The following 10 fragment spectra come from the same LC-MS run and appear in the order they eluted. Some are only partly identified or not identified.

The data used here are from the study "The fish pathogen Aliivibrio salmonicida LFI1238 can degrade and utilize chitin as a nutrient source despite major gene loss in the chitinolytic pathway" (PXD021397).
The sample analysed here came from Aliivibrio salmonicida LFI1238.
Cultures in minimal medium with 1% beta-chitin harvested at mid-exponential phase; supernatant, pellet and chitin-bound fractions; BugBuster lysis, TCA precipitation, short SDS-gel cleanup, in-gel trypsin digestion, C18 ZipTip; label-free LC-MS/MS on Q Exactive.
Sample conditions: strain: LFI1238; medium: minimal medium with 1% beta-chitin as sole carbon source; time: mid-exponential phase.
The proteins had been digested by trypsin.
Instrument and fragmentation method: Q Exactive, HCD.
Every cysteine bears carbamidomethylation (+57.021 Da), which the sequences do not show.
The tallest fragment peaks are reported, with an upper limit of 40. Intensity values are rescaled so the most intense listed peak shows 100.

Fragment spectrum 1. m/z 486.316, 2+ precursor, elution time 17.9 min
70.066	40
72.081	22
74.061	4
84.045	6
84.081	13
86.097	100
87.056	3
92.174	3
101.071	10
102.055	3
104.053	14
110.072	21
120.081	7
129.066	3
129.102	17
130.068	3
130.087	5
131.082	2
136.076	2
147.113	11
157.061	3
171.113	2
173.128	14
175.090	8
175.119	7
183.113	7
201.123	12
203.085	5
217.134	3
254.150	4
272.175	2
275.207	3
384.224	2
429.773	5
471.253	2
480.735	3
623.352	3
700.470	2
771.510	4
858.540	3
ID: LSAAQLIKK
Estimated confidence: 99%
Not ruled out: none found
Formula: C44H82N12O12
Backbone bonds with an ion: 6 of 8
Protein: Amino acid ABC transporter,substrate-binding protein (VSAL_I0008, B6EP45)
Taxon: Aliivibrio salmonicida
Identified fragments:
84.045	imm. Q-NH3
84.081	imm. K-NH3
86.097	imm. L/I
101.071	imm. Q
129.102	y1-H2O
130.087	y1-NH3
147.113	y1
173.128	a2
183.113	b2-H2O
201.123	b2
254.150	b3-H2O
275.207	y2
384.224	int. AAQL
429.773	y8²⁺
471.253	b5
700.470	y6
771.510	y7
858.540	y8

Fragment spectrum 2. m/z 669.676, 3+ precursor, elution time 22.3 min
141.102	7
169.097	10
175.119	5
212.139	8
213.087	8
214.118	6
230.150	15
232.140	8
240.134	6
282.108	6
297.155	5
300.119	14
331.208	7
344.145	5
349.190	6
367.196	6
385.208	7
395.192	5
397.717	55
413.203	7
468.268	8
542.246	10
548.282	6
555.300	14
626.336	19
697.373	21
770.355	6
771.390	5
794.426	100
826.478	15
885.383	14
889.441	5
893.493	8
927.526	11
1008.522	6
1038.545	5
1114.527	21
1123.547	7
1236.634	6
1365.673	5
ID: TKPDSIELDDVPAASHVGR
Estimated confidence: 99%
Not ruled out: none found
Formula: C85H139N25O31
Backbone bonds with an ion: 14 of 18
Protein: Dyp-type peroxidase (VSAL_I2360, B6EJR3)
Taxon: Aliivibrio salmonicida
Identified fragments:
141.102	int. PA-CO
169.097	int. PA
175.119	y1
212.139	b2-H2O
213.087	int. PD
230.150	b2
232.140	y2
240.134	int. PAA
282.108	int. PDS-H2O
300.119	int. PDS
331.208	y3
344.145	int. LDD
349.190	y7²⁺
397.717	y8²⁺
413.203	int. PDSI
468.268	y4
542.246	int. PDSIE
555.300	y5
626.336	y6
697.373	y7
771.390	b7
794.426	y8
889.441	y17²⁺
893.493	y9
1008.522	y10
1114.527	b10
1123.547	y11
1236.634	y12
1365.673	y13

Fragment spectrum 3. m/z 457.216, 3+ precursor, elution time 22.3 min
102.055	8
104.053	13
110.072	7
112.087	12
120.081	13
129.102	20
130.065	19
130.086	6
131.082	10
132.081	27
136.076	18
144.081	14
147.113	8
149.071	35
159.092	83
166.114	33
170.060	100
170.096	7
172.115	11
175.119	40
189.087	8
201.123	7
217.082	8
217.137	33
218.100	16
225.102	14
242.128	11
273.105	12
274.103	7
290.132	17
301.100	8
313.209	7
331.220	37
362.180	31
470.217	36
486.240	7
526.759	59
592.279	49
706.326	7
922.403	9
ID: WMISEGYGDRR
Estimated confidence: 99%
Not ruled out: none found
Formula: C59H88N18O18S
Backbone bonds with an ion: 6 of 10
Protein: Aconitate hydratase B (acnB, B6EL27)
Taxon: Aliivibrio salmonicida
Identified fragments:
102.055	imm. E
104.053	imm. M
112.087	imm. R-NH3
136.076	imm. Y
159.092	imm. W
166.114	y2²⁺
175.119	y1
189.087	int. SE-CO
201.123	int. IS
217.082	int. SE
274.103	int. SEG
290.132	a2
313.209	y2-H2O
331.220	y2
362.180	y6²⁺
470.217	y8²⁺
486.240	y4-NH3
526.759	y9²⁺
592.279	y10²⁺
706.326	y6-NH3
922.403	y8-NH3

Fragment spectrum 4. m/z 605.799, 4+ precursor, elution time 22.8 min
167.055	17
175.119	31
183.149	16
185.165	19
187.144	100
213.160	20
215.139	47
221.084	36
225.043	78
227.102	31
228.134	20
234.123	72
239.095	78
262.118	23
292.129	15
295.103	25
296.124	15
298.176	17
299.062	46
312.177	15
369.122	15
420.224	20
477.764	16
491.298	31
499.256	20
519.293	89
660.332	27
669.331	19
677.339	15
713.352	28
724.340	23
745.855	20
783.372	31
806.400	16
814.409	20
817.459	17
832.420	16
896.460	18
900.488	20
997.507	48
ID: KAGYVPESVSLEHHAFGM(+15.99)M(+15.99)LGK
Estimated confidence: 60%
Not ruled out: none found
Identified fragments:
420.224	b4
491.298	a5
519.293	b5
814.409	b8-H2O
832.420	b8
896.460	b17-H2O²⁺

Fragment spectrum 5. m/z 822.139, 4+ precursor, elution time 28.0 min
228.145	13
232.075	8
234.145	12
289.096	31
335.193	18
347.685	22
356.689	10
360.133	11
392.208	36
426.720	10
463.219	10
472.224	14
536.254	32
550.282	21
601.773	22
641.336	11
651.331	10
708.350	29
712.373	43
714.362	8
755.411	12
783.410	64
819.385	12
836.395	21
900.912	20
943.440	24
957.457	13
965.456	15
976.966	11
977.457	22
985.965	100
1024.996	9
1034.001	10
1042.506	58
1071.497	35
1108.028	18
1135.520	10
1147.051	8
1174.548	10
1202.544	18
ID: ARPNTTAACQMLGLENRYCIEQGTSQTSK
Estimated confidence: 99%
Not ruled out: none found
Formula: C133H221N43O48S3
Backbone bonds with an ion: 16 of 28
Protein: Exported protein (VSAL_II0821, B6ES89)
Taxon: Aliivibrio salmonicida
Identified fragments:
228.145	b2
232.075	int. AC
234.145	y2
289.096	int. CQ
335.193	y3
347.685	b7-H2O²⁺
356.689	b7²⁺
360.133	int. ACQ
392.208	b8²⁺
463.219	b9-H2O²⁺
472.224	b9²⁺
536.254	b10²⁺
550.282	y5
601.773	b11²⁺
641.336	b6
651.331	y6
708.350	y7
712.373	b7
755.411	a8
783.410	b8
819.385	y8-NH3
900.912	y15²⁺
943.440	b9
957.457	y16²⁺
965.456	y9
976.966	y17-H2O²⁺
977.457	y17-NH3²⁺
985.965	y17²⁺
1034.001	y18-NH3²⁺
1042.506	y18²⁺
1071.497	b10
1108.028	y19²⁺
1174.548	a11
1202.544	b11

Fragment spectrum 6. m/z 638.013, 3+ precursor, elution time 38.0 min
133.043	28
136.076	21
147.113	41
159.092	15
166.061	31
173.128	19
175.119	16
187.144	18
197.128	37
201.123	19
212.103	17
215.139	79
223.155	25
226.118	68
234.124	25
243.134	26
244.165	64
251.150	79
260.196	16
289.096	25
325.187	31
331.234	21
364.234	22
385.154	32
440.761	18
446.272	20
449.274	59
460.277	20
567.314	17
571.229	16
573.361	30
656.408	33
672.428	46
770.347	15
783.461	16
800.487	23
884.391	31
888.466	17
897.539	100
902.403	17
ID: ELCQKENLPQVLEALK
Estimated confidence: 99%
Not ruled out: none found
Formula: C83H142N22O27S
Backbone bonds with an ion: 10 of 15
Protein: Uncharacterized protein (VSAL_I1356, B6EKF7)
Taxon: Aliivibrio salmonicida
Identified fragments:
133.043	imm. C(cam)
147.113	y1
215.139	a2
226.118	int. PQ
243.134	b2
260.196	y2
289.096	int. CQ
325.187	int. NLP
331.234	y3
385.154	b3-H2O
440.761	y8-NH3²⁺
449.274	y8²⁺
460.277	y4
567.314	int. PQVLE
573.361	y5
672.428	y6
770.347	b6-H2O
783.461	y7-NH3
800.487	y7
884.391	b7-H2O
897.539	y8
902.403	b7

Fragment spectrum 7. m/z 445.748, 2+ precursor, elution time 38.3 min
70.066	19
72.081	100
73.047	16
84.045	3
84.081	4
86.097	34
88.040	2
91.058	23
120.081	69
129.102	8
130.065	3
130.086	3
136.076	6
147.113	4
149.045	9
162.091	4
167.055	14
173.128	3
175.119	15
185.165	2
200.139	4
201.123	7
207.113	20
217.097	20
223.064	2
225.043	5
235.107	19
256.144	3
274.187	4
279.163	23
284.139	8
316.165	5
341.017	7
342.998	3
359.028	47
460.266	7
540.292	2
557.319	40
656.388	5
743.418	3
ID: FSVPWVR
Estimated confidence: 99%
Not ruled out: none found
Formula: C44H63N11O9
Backbone bonds with an ion: 6 of 6
Protein: 7,8-dihydroneopterin aldolase (folB, B6EM13)
Taxon: Aliivibrio salmonicida
Identified fragments:
70.066	imm. P
72.081	imm. V
120.081	imm. F
175.119	y1
207.113	a2
217.097	b2-H2O
235.107	b2
256.144	int. PW-CO
274.187	y2
279.163	y4²⁺
284.139	int. PW
316.165	b3-H2O
460.266	y3
540.292	y4-NH3
557.319	y4
656.388	y5
743.418	y6

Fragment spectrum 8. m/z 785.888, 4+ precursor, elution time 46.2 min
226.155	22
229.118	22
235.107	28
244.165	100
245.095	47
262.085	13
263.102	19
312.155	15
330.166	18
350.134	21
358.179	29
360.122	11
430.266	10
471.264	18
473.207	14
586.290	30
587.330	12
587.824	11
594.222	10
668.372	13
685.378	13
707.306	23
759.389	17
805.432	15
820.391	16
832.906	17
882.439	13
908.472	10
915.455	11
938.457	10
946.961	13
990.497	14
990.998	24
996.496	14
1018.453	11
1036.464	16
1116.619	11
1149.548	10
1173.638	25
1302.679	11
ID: SFDPM(+15.99)IIDTLVEVM(+15.99)NTEGPTLHTHSVPK
Estimated confidence: 99%
Not ruled out: none found
Formula: C137H218N34O46S2
Backbone bonds with an ion: 18 of 27
Protein: Glutathione reductase (gor, B6EP79)
Taxon: Aliivibrio salmonicida
Identified fragments:
226.155	y2-H2O
229.118	int. ID
235.107	b2
244.165	y2
245.095	int. PM(+15.99)
262.085	int. M(+15.99)N
263.102	int. FD
312.155	int. IDT-H2O
330.166	int. IDT
350.134	b3
358.179	int. PM(+15.99)I
360.122	int. DPM(+15.99)
430.266	y4
471.264	int. PM(+15.99)II
473.207	int. DPM(+15.99)I
586.290	int. PM(+15.99)IID
594.222	b5
668.372	y6
707.306	b6
759.389	y14²⁺
805.432	y7
820.391	b7
832.906	y15²⁺
882.439	y16²⁺
938.457	y17-NH3²⁺
946.961	y17²⁺
996.496	y18²⁺
1018.453	b9-H2O
1036.464	b9
1116.619	y10
1149.548	b10
1173.638	y11
1302.679	y12

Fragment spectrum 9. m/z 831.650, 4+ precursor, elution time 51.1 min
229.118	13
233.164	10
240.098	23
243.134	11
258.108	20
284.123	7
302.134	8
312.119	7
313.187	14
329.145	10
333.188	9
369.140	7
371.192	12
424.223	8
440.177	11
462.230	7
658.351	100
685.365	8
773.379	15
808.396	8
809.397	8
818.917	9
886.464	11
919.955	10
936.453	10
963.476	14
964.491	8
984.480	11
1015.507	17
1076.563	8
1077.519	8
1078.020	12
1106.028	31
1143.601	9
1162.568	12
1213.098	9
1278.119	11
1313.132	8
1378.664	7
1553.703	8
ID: AQIEQEAETLGWEAMHDQLKEIDPVSAER
Estimated confidence: 99%
Not ruled out: none found
Formula: C142H223N39O51S
Backbone bonds with an ion: 15 of 28
Protein: tRNA dimethylallyltransferase (miaA, B6EMQ8)
Taxon: Aliivibrio salmonicida
Identified fragments:
229.118	int. ID
240.098	int. EQ-H2O
243.134	int. IE
258.108	int. EQ
284.123	int. AET-H2O
302.134	int. AET
313.187	b3
329.145	int. QEA
371.192	int. QIE
424.223	b4-H2O
462.230	y4
658.351	y6
773.379	y7
818.917	y14²⁺
886.464	y8
919.955	y16²⁺
984.480	y17²⁺
1015.507	y9
1077.519	y18²⁺
1078.020	y18²⁺ 13C
1106.028	y19²⁺
1143.601	y10
1162.568	y20²⁺
1213.098	y21²⁺
1313.132	y23²⁺

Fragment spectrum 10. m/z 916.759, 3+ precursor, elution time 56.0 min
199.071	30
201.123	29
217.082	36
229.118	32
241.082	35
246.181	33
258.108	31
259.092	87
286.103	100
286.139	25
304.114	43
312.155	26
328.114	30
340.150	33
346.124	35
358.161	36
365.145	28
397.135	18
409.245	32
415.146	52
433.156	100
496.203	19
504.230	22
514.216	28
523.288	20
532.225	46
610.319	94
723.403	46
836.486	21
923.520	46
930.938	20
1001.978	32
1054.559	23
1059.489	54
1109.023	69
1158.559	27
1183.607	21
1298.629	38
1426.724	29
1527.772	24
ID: SSEEVVDAASDMTKDEMSLISNYVK
Estimated confidence: 98%
Not ruled out: none found
Formula: C114H186N28O46S2
Backbone bonds with an ion: 18 of 24
Protein: Zinc ribbon-containing protein (VSAL_I0991, B6EIN3)
Taxon: Aliivibrio salmonicida
Identified fragments:
199.071	int. SE-H2O
201.123	int. SL
217.082	int. SE
229.118	int. EV
241.082	int. EE-H2O
246.181	y2
258.108	int. DAA
259.092	int. EE
286.103	b3-H2O
286.139	int. VDA
304.114	b3
328.114	int. SEE-H2O
340.150	int. EEV-H2O
346.124	int. SEE
358.161	int. EEV
365.145	int. SNY
409.245	y3
415.146	b4-H2O
433.156	b4
504.230	a5
514.216	b5-H2O
523.288	y4
532.225	b5
610.319	y5
723.403	y6
836.486	y7
923.520	y8
930.938	y16²⁺
1001.978	y18²⁺
1054.559	y9
1059.489	y19²⁺
1109.023	y20²⁺
1158.559	y21²⁺
1183.607	y10
1298.629	y11
1426.724	y12
1527.772	y13